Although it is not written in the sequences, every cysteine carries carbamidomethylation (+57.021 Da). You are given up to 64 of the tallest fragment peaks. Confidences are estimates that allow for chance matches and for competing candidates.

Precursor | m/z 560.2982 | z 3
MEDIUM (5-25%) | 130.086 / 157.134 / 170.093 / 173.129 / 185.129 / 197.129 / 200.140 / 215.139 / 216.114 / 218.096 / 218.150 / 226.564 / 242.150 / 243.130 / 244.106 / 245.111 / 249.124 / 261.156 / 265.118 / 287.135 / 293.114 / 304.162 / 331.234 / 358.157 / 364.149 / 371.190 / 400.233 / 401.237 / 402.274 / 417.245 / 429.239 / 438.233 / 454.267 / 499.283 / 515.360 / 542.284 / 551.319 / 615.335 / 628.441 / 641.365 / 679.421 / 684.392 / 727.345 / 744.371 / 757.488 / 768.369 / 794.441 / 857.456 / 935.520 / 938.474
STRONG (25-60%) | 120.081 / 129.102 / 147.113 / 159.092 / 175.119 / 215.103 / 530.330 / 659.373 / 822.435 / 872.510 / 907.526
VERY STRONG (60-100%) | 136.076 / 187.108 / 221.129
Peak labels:
- 175.119: y1 +R
- 304.162: y2 +E
- 417.245: y3 +I
- 530.330: y4 +L
- 659.373: y5 +E
- 822.435: y6 +Y
- 935.520: y7 +L
- 615.335: b5
- 744.371: b6 +E
- 857.456: b7 +L
- 287.135: y2-NH3
- 641.365: y5-H2O
- 727.345: b6-NH3
- 218.096: a2
- 371.190: internal LQE
- 136.076: immonium Y
Candidate sequences: {"NMKLQELYELIER": 0.99}
Modifications: none; Cleavages seen: 8 of 12; From protein: Dipeptidyl aminopeptidase/acylaminoacyl peptidase (Ferpe_1527, H9UDK2); Organism: Fervidobacterium pennivorans
Apparently also in the isolation window: TFDELIALAK, 2+, precursor 560.82. Ions: y1 147.113, y2 218.150, b2 249.124, y3 331.234, b3 364.149, y4 402.274, y6 628.441, y8 872.510

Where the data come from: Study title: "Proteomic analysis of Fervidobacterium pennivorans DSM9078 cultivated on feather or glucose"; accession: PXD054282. Material from Fervidobacterium pennivorans DSM 9078 was analysed. Proteolysis: trypsin. Mass spectrometer: Orbitrap Exploris 480.